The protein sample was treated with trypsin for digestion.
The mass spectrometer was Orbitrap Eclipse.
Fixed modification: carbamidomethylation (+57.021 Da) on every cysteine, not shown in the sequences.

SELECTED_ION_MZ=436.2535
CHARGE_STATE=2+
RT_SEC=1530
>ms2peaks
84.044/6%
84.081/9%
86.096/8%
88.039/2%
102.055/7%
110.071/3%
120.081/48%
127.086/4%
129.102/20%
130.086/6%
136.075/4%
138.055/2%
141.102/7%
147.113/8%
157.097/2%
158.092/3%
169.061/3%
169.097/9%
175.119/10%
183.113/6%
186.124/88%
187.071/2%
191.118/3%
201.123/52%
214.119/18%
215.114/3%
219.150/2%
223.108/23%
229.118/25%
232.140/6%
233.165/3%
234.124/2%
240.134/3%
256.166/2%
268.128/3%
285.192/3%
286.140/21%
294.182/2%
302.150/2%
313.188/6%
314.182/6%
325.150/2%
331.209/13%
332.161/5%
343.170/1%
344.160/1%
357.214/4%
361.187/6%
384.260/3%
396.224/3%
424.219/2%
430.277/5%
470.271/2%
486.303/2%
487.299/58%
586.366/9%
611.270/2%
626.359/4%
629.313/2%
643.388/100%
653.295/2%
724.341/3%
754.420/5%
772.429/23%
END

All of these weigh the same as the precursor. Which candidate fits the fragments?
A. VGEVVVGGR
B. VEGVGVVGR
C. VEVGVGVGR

Choose B, VEGVGVVGR. b and y ions that find a matching peak: 7 for A, 10 for B and 7 for C.

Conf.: 99%
What each peak is:
m/z 175.119: y(1)
m/z 232.140: y(2)
m/z 331.209: y(3)
m/z 430.277: y(4)
m/z 487.299: y(5)
m/z 586.366: y(6)
m/z 643.388: y(7)
m/z 772.429: y(8)
m/z 229.118: b(2)
m/z 286.140: b(3)
m/z 158.092: y(1)-NH3
m/z 215.114: y(2)-NH3
m/z 314.182: y(3)-NH3
m/z 470.271: y(5)-NH3
m/z 626.359: y(7)-NH3
m/z 754.420: y(8)-H2O
m/z 268.128: b(3)-H2O
m/z 424.219: b(5)-H2O
m/z 201.123: a(2)
m/z 129.102: internal-GV-CO
m/z 157.097: internal-GV
m/z 169.061: internal-EG-H2O
m/z 187.071: internal-EG
m/z 214.119: internal-GVG
m/z 256.166: internal-VGV
m/z 313.188: internal-GVGV
m/z 84.044: imm E-H2O
m/z 102.055: imm E